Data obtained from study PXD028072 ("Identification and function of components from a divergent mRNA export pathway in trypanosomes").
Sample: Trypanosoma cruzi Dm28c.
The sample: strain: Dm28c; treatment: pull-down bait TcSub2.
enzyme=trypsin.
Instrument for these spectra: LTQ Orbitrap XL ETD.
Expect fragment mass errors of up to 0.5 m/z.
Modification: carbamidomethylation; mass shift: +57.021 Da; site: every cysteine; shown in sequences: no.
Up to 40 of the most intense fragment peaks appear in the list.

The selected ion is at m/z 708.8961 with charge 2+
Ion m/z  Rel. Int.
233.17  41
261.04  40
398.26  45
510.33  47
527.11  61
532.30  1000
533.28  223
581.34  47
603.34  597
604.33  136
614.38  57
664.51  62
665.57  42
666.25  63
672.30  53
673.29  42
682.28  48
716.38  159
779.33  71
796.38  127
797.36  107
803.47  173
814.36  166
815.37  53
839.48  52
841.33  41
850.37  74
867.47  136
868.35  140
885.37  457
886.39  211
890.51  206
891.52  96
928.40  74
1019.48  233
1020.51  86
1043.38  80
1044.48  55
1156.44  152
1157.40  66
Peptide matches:
- ALNVESSLAPLFR (confidence 0.99)
Precursor error: +0.3 ppm
Share of listed intensity explained: 79%
Bond coverage: 6 of 12
Protein: Uncharacterized protein (TCDM_08151, V5ASY8)
Protein positions: 97-109
Taxon: Trypanosoma cruzi
Fragment ions: [(398.26, "b4"), (527.11, "b5"), (532.30, "y4"), (533.28, "y4 iso1"), (603.34, "y5"), (604.33, "y5 iso1"), (614.38, "b6"), (664.51, "y12-H2O²⁺"), (716.38, "y6"), (796.38, "b8-H2O"), (803.47, "y7"), (814.36, "b8"), (815.37, "b8 iso1"), (867.47, "b9-H2O"), (868.35, "b9-NH3"), (885.37, "b9"), (886.39, "b9 iso1"), (890.51, "y8"), (891.52, "y8 iso1"), (1019.48, "y9"), (1020.51, "y9 iso1")]